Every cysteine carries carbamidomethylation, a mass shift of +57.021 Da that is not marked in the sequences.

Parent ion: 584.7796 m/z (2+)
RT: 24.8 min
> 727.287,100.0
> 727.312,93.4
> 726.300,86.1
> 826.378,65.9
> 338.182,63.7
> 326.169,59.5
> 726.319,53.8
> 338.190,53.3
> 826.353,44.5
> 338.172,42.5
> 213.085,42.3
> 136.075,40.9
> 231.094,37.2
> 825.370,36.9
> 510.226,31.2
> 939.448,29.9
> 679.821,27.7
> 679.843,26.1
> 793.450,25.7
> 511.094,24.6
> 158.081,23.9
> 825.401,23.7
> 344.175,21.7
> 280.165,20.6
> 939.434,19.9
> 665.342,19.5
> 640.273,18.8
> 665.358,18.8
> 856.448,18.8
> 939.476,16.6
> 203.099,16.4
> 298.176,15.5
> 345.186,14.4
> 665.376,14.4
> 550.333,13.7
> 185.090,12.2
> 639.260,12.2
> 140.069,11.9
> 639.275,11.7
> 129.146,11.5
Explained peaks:
immonium Y: 136.075
a2: 203.099
b2-H2O: 213.085
b2: 231.094
b3-H2O: 326.169
y2: 338.182
b3: 344.175
y4: 510.226
y5: 639.275
y6: 726.300
y7: 825.370
Best match: ETIVSEGDYR
Match confidence: 0.99
Could also be: none in contention
PTMs: none
Molecular formula: C49H77N13O20
Precursor mass error: +3.3 ppm
Intensity explained: 34%
Backbone bonds with an ion: 6 of 9
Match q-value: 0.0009
Measured neutral mass: 1167.545 Da

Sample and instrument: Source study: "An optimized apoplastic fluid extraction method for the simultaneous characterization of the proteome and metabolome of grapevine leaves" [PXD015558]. Biological source: Vitis vinifera. The sample: material: leaf apoplastic fluid; extract: apoplastic proteins, methanol/ammonium acetate precipitated, in-gel trypsin digest. Peptides were produced with trypsin as the protease. The measurements were made on TripleTOF 6600.